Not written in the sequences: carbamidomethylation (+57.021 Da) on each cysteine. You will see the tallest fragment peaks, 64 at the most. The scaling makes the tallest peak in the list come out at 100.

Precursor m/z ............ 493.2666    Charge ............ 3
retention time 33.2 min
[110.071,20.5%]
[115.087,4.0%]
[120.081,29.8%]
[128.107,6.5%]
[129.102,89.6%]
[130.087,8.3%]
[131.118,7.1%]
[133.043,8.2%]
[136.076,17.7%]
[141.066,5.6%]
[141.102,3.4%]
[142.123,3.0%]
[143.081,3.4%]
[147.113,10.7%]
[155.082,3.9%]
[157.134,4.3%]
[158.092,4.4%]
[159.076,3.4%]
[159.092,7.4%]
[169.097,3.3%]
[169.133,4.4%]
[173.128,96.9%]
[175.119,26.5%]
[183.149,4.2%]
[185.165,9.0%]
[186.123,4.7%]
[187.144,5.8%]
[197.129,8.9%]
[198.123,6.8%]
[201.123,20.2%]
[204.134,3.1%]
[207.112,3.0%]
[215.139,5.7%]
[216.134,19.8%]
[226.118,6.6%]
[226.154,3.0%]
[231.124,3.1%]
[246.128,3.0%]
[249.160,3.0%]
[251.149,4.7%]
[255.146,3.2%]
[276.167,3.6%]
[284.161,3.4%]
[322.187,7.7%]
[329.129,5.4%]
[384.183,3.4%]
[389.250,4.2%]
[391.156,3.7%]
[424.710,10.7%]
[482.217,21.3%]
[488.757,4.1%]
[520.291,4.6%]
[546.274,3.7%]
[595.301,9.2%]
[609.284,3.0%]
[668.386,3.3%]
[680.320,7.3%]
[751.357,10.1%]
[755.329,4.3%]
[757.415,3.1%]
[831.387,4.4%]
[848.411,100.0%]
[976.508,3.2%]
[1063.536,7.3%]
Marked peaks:
y1 +R	175.119
y2 +T	276.167
y3 +L	389.250
y4 +M	520.291
y5 +C	680.320
y6 +A	751.357
y7 +P	848.411
y7++	424.710
y8 +K	976.508
y8++	488.757
y9 +S	1063.536
b2 +SI	201.123
y1-NH3	158.092
y3-H2O++	186.123
y7-NH3	831.387
a2	173.128
internal PA-CO	141.102
internal PA	169.097
internal LT-CO	187.144
internal LT-H2O	197.129
internal SK-H2O	198.123
internal LT	215.139
internal SK	216.134
internal KP	226.154
internal PAC	329.129
immonium C(cam)	133.043
Interpretation: SILTSKPACMLTR [0.99]
Modified residues: only the fixed ones; Calculated mass: 1476.7793 Da; Precursor mass error: -0.9 ppm; Cleavages seen: 10 of 12; Observed mass: 1476.778 Da

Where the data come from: The sample: run type: standard. Tandem mass spectra were obtained by HCD. The peptides are synthetic standards.